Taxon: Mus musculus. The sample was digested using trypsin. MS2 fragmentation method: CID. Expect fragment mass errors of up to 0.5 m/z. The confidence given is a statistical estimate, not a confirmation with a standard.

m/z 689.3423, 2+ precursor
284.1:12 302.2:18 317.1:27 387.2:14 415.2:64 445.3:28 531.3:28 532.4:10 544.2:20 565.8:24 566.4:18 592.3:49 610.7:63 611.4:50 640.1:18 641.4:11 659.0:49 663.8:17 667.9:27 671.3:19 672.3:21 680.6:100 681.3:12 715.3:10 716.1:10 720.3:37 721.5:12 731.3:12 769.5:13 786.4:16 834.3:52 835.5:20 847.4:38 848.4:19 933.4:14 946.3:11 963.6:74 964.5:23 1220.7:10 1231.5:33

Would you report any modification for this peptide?
Yes. Present: carbamylation on the N-terminus.

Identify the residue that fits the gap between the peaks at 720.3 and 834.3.
Spacing 114.0 -> asparagine (N), residue mass 114.0.

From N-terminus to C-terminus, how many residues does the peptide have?
Number of residues: 13.

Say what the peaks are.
[(317.1, "y3 +GLK"), (445.3, "y4 +Q"), (592.3, "y5 +F"), (720.3, "y7 +GA"), (834.3, "y8 +N"), (963.6, "y9 +E"), (1220.7, "y12 +SGI"), (610.7, "y12^2+"), (302.2, "b3 +[Carbamyl]-NSG"), (415.2, "b4 +I"), (544.2, "b5 +E"), (715.3, "b7 +NG"), (786.4, "b8 +A"), (933.4, "b9 +F"), (1231.5, "b12 +QGL"), (284.1, "b3-H2O"), (387.2, "a4"), (680.6, "prec-H2O^2+"), (835.5, "y8 iso1"), (964.5, "y9 iso1")]

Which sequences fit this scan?
[Carbamyl]-NSGIENGAFQGLK
Assignment confidence: fairly high